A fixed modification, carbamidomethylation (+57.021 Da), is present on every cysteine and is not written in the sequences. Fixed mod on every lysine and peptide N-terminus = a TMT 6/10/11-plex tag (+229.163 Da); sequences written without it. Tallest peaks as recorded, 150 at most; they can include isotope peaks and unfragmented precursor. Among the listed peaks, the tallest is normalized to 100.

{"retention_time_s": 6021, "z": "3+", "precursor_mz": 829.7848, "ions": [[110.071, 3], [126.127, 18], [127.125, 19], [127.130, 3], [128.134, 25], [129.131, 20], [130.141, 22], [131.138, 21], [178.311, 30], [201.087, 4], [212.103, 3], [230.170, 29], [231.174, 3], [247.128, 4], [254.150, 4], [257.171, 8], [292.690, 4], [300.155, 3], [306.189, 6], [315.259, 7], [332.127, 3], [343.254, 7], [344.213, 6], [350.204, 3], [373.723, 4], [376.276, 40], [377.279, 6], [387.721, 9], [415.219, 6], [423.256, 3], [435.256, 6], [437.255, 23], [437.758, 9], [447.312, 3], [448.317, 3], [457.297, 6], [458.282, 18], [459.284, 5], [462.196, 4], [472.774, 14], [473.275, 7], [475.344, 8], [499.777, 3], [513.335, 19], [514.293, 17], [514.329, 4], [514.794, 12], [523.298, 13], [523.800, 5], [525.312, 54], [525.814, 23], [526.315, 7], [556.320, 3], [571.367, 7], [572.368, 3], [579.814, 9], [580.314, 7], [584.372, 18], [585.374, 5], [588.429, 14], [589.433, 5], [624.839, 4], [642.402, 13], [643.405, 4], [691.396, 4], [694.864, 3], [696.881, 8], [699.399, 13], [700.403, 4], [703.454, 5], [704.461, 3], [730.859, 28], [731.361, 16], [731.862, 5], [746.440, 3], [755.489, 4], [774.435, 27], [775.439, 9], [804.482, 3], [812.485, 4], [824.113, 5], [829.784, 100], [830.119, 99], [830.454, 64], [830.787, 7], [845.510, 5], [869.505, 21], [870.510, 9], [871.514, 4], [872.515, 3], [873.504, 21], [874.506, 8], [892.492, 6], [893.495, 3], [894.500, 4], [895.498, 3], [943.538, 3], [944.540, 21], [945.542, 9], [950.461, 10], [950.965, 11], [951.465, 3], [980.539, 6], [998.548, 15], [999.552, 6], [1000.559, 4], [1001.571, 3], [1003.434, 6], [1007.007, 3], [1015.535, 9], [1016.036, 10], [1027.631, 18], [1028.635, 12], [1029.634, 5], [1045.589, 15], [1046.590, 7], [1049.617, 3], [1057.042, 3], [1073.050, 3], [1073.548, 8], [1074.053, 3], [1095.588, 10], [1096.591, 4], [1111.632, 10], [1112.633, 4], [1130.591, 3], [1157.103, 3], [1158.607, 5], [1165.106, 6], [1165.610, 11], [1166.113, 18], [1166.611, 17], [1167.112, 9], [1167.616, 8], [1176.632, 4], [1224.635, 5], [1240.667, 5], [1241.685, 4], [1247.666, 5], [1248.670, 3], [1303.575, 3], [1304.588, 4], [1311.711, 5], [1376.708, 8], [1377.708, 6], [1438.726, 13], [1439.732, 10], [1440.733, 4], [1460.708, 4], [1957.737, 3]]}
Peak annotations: [(110.071, "Imm-H"), (126.127, "reporter ion"), (127.125, "reporter ion"), (127.130, "reporter ion"), (128.134, "reporter ion"), (129.131, "reporter ion"), (130.141, "reporter ion"), (131.138, "reporter ion"), (230.170, "tag ion"), (231.174, "tag ion 13C"), (257.171, "y2(2+)"), (292.690, "y3(2+)"), (300.155, "internal IEG"), (332.127, "internal MAE"), (344.213, "b1"), (350.204, "y4(2+)"), (376.276, "y1"), (377.279, "y1 13C"), (435.256, "y6(2+)"), (457.297, "b2"), (499.777, "y7(2+)"), (513.335, "y2"), (556.320, "y8(2+)"), (584.372, "y3"), (585.374, "y3 13C"), (699.399, "y4"), (700.403, "y4 13C"), (746.440, "a5"), (774.435, "b5"), (775.439, "b5 13C"), (812.485, "y5"), (824.113, "precursor-NH3(3+)"), (829.784, "precursor(3+)"), (830.119, "precursor(3+) 13C"), (830.454, "precursor(3+) 13C2"), (830.787, "precursor(3+) 13C3"), (845.510, "a6"), (869.505, "y6"), (870.510, "y6 13C"), (871.514, "y6 13C2"), (872.515, "y6 13C3"), (873.504, "b6"), (874.506, "b6 13C"), (944.540, "b7"), (945.542, "b7 13C"), (980.539, "y7-H2O"), (998.548, "y7"), (999.552, "y7 13C"), (1000.559, "y7 13C2"), (1001.571, "y7 13C3"), (1045.589, "b8"), (1046.590, "b8 13C"), (1111.632, "y8"), (1112.633, "y8 13C"), (1176.632, "b9"), (1240.667, "y9"), (1247.666, "b10"), (1248.670, "b10 13C"), (1311.711, "y10"), (1376.708, "b11"), (1377.708, "b11 13C")]
Ranked matches:
1) NLGPYVATMAEIEGLDAHK, probability 99%
Chemical formula: C105[13C]8H181N25[15N]2O33S
Theoretical neutral mass: 2486.3245 Da
Intensity explained: 54%
Cleavages seen: 16 of 18
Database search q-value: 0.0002
Measured neutral mass: 2486.333 Da
Order not shown by the fragments: G3-Y5

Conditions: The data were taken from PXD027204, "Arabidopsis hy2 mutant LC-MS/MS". The sample is from Arabidopsis thaliana. Conditions of this sample: strain: Col-4; material: seedlings; genotype: wild type; medium: half-strength Murashige and Skoog, 1% sucrose, agar; fraction: 5. Digest: trypsin. The fragmentation method was HCD, and the measurements were made on Orbitrap Fusion Lumos.